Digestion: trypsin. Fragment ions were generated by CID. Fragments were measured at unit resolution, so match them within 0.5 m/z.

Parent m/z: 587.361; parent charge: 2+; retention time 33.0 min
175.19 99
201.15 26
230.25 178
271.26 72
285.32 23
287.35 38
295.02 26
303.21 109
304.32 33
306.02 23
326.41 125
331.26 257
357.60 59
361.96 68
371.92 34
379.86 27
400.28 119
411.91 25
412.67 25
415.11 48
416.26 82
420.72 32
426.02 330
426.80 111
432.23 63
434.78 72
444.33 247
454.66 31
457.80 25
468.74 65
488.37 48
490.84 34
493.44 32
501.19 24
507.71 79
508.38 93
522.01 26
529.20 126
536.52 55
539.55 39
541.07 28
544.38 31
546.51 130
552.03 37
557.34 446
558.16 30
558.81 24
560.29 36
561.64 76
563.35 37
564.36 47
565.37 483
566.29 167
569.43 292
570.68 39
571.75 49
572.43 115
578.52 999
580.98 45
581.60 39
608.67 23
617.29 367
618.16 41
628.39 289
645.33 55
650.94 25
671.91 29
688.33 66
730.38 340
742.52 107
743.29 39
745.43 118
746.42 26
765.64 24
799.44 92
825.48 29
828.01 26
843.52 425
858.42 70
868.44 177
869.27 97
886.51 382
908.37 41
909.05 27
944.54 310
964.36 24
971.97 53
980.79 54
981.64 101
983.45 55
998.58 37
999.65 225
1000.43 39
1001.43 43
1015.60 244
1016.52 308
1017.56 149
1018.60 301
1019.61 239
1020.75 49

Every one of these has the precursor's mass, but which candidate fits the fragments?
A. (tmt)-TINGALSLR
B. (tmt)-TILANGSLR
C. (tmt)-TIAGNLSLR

B, namely (tmt)-TILANGSLR. Match counts for b and y ions: 10 for A, 14 for B and 10 for C.

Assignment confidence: 0.99
Peak assignments: y1 = 175.19, a1 = 303.21, b1 = 331.26, a2 = 416.26, y4 = 432.23, b2 = 444.33, b3 = 557.34, b3 M+1 = 558.16, prec-H2O^2+ = 578.52, y6 = 617.29, y6 M+1 = 618.16, b4 = 628.39, y7 = 730.38, b5 = 742.52, b6 = 799.44, y8-H2O = 825.48, y8 = 843.52, b7-H2O = 868.44, b7-H2O M+1 = 869.27, b7 = 886.51, b8-H2O = 981.64, b8 = 999.65